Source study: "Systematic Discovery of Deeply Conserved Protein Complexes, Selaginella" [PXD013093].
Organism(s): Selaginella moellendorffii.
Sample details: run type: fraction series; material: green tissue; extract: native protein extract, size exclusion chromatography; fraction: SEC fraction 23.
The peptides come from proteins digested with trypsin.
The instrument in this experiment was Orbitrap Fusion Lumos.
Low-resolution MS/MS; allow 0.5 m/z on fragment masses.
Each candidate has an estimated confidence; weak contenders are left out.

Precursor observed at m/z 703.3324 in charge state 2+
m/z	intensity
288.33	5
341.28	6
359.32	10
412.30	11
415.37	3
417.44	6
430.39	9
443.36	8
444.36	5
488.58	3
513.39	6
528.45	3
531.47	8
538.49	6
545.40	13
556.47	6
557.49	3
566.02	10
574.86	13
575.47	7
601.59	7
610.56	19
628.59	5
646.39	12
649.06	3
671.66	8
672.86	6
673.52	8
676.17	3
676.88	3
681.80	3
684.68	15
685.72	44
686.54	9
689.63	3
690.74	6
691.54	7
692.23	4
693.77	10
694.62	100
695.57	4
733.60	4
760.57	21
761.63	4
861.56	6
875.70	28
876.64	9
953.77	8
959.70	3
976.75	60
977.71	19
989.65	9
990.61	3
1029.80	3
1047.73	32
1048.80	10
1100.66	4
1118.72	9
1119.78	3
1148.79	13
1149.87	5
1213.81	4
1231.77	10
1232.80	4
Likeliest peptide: DAATATDSQQELR, 99%
Modifications: none | Elemental formula: C55H92N18O25 | Calculated monoisotopic mass: 1404.6481 Da | Explained intensity: 73% | Bonds covered: 11 of 12 | Protein match: Uroporphyrinogen decarboxylase (SELMODRAFT_438672, D8QYN6) | Organism: Selaginella moellendorffii | Measured neutral mass: 1404.650 Da | Residues the ladder does not order: D1-A2
Assigned peaks:
* 288.33 = y2
* 341.28 = b4-H2O
* 359.32 = b4
* 412.30 = b5-H2O
* 417.44 = y3
* 430.39 = b5
* 513.39 = b6-H2O
* 528.45 = y4-NH3
* 531.47 = b6
* 545.40 = y4
* 566.02 = y10-H2O 2+
* 574.86 = y10 2+
* 610.56 = y11 2+
* 628.59 = b7-H2O
* 646.39 = b7
* 673.52 = y5
* 694.62 = precursor-H2O 2+
* 733.60 = b8
* 760.57 = y6
* 761.63 = y6 iso1
* 861.56 = b9
* 875.70 = y7
* 876.64 = y7 iso1
* 959.70 = y8-NH3
* 976.75 = y8
* 977.71 = y8 iso1
* 989.65 = b10
* 990.61 = b10 iso1
* 1029.80 = y9-H2O
* 1047.73 = y9
* 1048.80 = y9 iso1
* 1100.66 = b11-H2O
* 1118.72 = b11
* 1119.78 = b11 iso1
* 1148.79 = y10
* 1149.87 = y10 iso1
* 1213.81 = b12-H2O
* 1231.77 = b12
* 1232.80 = b12 iso1